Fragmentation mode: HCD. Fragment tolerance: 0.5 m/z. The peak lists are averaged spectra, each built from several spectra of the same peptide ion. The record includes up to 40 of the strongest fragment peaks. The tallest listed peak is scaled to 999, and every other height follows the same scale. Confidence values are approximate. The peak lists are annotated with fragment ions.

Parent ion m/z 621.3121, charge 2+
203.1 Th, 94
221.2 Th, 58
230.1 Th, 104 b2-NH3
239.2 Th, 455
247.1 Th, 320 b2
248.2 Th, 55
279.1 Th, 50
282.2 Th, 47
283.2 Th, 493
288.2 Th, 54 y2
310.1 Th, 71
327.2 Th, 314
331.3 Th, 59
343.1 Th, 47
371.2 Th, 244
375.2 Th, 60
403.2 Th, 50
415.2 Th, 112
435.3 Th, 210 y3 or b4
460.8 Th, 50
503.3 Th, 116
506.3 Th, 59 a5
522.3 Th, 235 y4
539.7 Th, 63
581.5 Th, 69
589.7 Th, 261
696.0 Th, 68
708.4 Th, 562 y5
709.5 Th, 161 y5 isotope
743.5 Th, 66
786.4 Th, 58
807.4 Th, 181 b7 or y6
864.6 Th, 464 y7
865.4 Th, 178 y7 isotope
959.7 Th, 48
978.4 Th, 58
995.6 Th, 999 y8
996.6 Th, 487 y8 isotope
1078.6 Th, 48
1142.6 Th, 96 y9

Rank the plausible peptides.
1. VM[Oxidation]MGVWSFLR (0.99)

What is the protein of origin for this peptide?
3-octaprenyl-4-hydroxybenzoate carboxy-lyase (ubiD, P0AAB4), residues 381 to 390.

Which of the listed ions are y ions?
y2, y4, y5, y7, y8 and y9.

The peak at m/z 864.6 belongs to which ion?
That peak, m/z 864.6, is y7: the last 7 residues (GVWSFLR), charge 1+.